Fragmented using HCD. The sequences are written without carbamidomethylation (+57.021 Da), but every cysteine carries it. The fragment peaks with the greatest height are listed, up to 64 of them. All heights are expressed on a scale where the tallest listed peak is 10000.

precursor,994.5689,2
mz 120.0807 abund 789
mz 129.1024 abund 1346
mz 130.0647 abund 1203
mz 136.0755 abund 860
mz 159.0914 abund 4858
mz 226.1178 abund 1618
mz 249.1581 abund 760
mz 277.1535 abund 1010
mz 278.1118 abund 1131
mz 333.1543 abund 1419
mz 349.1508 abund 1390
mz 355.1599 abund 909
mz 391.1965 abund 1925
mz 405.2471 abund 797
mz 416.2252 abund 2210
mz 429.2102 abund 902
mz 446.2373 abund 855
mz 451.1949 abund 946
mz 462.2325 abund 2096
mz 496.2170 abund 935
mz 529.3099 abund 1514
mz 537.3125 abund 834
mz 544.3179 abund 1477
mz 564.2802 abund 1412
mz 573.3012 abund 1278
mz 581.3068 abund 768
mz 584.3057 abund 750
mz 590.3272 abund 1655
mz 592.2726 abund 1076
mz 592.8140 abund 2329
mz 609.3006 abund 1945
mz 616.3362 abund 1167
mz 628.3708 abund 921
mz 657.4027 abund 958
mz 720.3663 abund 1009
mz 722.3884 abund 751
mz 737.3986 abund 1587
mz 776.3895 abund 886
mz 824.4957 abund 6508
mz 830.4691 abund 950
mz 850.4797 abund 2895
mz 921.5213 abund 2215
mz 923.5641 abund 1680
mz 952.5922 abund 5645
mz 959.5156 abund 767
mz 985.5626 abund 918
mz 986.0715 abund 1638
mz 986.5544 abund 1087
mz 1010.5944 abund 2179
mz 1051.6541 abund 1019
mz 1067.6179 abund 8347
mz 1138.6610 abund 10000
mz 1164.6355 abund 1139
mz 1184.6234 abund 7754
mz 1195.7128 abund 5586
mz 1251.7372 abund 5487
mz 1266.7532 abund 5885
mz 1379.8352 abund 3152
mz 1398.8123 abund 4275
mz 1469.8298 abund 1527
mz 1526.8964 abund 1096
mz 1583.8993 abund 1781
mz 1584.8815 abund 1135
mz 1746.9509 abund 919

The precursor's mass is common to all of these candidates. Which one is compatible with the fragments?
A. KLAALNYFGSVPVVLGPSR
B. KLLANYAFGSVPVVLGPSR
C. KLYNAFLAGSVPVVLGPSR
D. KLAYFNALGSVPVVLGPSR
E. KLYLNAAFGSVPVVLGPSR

Candidate C: KLYNAFLAGSVPVVLGPSR.

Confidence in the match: 99%
Annotation: 416.2252 y4, 529.3099 y5, 628.3708 y6, 824.4957 y8, 923.5641 y9, 1010.5944 y10, 1067.6179 y11, 1138.6610 y12, 1251.7372 y13, 1398.8123 y14, 1469.8298 y15, 1583.8993 y16, 1746.9509 y17, 405.2471 b3, 590.3272 b5, 737.3986 b6, 850.4797 b7, 921.5213 b8, 1164.6355 b11, 573.3012 b5-NH3, 720.3663 b6-NH3, 985.5626 precursor-H2O²⁺, 986.0715 precursor-NH3²⁺, 249.1581 internal LY-CO, 277.1535 internal LY, 278.1118 internal YN, 333.1543 internal NAF, 349.1508 internal YNA, 391.1965 internal LYN, 446.2373 internal NAFL, 462.2325 internal LYNA, 496.2170 internal YNAF, 120.0807 immonium F, 136.0755 immonium Y